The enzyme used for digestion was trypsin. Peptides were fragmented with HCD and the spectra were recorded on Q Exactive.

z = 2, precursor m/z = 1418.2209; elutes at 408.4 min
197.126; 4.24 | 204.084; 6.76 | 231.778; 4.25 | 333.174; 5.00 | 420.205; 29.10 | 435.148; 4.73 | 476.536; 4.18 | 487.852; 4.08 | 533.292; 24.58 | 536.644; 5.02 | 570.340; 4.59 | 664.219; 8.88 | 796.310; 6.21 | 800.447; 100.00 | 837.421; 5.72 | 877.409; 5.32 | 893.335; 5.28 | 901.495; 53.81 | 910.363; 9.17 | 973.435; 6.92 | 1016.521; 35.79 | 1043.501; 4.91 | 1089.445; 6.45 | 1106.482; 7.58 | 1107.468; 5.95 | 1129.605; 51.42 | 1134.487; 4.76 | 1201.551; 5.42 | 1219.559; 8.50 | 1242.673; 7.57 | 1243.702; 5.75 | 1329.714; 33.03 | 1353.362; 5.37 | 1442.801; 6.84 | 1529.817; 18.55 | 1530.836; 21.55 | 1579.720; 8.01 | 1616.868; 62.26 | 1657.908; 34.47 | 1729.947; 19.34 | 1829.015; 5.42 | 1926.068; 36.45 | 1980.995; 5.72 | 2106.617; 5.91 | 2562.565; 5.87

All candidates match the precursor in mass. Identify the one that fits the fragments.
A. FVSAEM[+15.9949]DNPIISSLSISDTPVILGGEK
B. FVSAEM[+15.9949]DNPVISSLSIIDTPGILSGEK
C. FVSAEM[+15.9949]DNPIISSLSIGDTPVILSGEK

Selected: B, FVSAEM[+15.9949]DNPVISSLSIIDTPGILSGEK.

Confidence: 99%
Peak identities: int(PV) 197.126, y3 333.174, y4 420.205, y5 533.292, b7 796.310, y8 800.447, b8-NH3 893.335, y9 901.495, b8 910.363, y10 1016.521, b10-NH3 1089.445, b10 1106.482, y11 1129.605, b11-H2O 1201.551, b11 1219.559, y12 1242.673, y13 1329.714, y14 1442.801, y15 1529.817, y16 1616.868, y17 1729.947, y18 1829.015, y19 1926.068